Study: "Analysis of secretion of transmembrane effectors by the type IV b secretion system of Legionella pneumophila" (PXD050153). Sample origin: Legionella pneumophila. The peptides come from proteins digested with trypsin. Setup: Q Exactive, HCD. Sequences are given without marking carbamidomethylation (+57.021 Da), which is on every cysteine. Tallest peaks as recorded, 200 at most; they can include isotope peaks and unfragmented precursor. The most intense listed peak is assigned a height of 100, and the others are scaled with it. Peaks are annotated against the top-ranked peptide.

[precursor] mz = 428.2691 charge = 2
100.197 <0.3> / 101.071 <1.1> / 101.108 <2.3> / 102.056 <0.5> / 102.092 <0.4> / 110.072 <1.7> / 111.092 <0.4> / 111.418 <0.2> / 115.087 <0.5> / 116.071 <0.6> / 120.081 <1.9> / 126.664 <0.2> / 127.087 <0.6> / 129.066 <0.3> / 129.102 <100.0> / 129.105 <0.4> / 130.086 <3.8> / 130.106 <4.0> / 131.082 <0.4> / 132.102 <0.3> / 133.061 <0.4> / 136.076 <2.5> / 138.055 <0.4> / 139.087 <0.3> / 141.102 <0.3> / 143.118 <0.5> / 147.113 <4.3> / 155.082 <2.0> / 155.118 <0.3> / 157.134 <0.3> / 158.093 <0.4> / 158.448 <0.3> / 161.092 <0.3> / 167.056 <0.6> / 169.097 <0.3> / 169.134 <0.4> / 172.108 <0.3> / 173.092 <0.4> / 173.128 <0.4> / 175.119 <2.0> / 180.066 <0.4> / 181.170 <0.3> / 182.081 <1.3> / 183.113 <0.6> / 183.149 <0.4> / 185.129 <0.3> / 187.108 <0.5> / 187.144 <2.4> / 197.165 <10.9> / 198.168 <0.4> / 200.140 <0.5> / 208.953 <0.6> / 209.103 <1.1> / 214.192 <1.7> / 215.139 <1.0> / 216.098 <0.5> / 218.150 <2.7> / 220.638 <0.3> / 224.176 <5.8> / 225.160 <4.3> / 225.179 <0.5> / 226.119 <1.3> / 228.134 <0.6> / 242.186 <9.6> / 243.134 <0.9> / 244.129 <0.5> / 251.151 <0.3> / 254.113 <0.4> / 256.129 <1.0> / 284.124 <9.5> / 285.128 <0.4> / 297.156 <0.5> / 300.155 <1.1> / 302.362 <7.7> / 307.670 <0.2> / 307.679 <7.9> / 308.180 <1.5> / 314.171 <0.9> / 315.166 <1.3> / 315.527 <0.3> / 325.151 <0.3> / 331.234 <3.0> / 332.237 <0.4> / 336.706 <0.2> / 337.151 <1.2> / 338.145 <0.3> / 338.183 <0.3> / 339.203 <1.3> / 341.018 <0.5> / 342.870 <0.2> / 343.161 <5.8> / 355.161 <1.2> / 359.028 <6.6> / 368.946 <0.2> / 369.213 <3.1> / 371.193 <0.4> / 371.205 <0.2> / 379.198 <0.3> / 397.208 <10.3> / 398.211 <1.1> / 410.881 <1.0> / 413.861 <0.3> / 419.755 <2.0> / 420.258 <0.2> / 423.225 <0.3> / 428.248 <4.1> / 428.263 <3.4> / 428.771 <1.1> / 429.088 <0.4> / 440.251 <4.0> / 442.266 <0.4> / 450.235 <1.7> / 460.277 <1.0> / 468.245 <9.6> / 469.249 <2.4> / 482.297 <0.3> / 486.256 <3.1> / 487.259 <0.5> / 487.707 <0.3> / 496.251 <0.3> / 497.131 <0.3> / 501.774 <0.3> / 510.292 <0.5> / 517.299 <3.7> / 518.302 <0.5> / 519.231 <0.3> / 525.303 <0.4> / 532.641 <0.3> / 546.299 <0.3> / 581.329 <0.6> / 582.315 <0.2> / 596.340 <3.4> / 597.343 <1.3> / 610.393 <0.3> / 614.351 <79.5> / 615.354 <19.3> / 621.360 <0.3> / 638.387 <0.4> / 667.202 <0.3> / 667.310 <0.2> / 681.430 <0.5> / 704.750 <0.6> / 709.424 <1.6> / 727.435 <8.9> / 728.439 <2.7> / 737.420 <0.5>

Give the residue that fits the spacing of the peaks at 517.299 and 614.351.
Subtraction gives 97.052, which matches the residue mass of proline (P) (97.053).

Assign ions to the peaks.
y1 +K at 147.113; y2 +A at 218.150; y3 +L at 331.234; y4 +E at 460.277; y5 +G at 517.299; y6 +P at 614.351; y6^2 at 307.679; y7 +L at 727.435; b2 +KL at 242.186; b5 +PGE at 525.303; b6 +L at 638.387; b7 +A at 709.424; y1-H2O at 129.102; y1-NH3 at 130.086; y2-H2O at 200.140; y4-H2O at 442.266; y6-H2O at 596.340; b2-H2O at 224.176; b2-NH3 at 225.160; b6-NH3 at 621.360; a1 at 101.108; a2 at 214.192; a6 at 610.393; a7 at 681.430; precursor-NH3^2 at 419.755; PG-CO internal at 127.087; PG internal at 155.082; LA-CO internal at 157.134; LA internal at 185.129; EL-CO internal at 215.139; EL internal at 243.134; PGE internal at 284.124; GEL internal at 300.155; ELA internal at 314.171; GELA internal at 371.193; LPGE internal at 397.208; PGELA internal at 468.245; Imm-E at 102.056; y1-H2O+i at 130.106; b2-H2O+i at 225.179; PGE internal+i at 285.128; y6^2+i at 308.180; y3+i at 332.237; LPGE internal+i at 398.211; precursor-NH3^2+i at 420.258; PGELA internal+i at 469.249; y5+i at 518.302; y6-H2O+i at 597.343; y6+i at 615.354; y7+i at 728.439

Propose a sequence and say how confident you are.
KLPGELAK
ID confidence: near certain, 99%

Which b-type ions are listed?
b2, b5, b6 and b7.

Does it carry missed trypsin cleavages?
Missed after K1; count 1.

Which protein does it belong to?
SPOR domain-containing protein (I8Y58_000456, A0AAN5KP18), residues 462 to 469; it is shared, with other genes numbering 5.

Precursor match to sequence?
Taking 428.2686 as the calculated m/z, the error equals +1.3 ppm.